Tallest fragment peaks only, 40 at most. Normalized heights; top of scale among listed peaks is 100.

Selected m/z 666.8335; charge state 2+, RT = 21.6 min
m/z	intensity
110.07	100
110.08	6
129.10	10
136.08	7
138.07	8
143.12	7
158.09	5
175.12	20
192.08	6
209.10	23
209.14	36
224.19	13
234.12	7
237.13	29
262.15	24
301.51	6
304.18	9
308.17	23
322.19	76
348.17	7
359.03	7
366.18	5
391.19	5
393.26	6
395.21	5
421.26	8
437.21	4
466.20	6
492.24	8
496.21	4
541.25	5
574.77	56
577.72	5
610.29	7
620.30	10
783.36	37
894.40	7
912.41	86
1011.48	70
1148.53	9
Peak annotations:
y1+ +R: 175.12
y2+ +S: 262.15
y3+ +E: 391.19
y4+ +T: 492.24
y5+ +Q: 620.30
y6+ +Y: 783.36
y7+ +E: 912.41
y8+ +V: 1011.48
y9+ +H: 1148.53
y9++: 574.77
y10++ +A: 610.29
b3+ +IAH: 322.19
b4+ +V: 421.26
y1-NH3+: 158.09
y7-H2O+: 894.40
b3-H2O+: 304.18
a4+: 393.26
int AH: 209.10
int HV-CO: 209.14
int HV: 237.13
int AHV: 308.17
int HVE-H2O: 348.17
int HVE: 366.18
int AHVE: 437.21
immonium H: 110.07
immonium Y: 136.08
Rank 1: IAHVEYQTESR
Chance of being right: 99%
Other possibilities: none in contention
PTMs: none
Calculated monoisotopic mass: 1331.6470 Da
Share of listed intensity explained: 88%
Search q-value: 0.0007
Protein match: Elongation factor Tu (tuf, A0ABY6ICY7)
Protein positions: 67-77
Species: Streptomyces peucetius
Precursor neutral mass: 1331.652 Da
Termini: one end was not made by the enzyme
Order not fixed by the main ion series: none

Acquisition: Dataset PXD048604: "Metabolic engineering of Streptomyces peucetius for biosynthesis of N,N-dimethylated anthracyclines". Organism(s): Streptomyces peucetius subsp. caesius. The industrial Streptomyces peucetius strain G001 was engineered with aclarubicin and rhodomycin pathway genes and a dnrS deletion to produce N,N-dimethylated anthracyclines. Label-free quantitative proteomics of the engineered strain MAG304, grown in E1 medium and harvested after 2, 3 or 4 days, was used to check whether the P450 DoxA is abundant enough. Digestion of the proteins employed trypsin. Mass spectrometer: Q Exactive HF. Fragmentation method: HCD.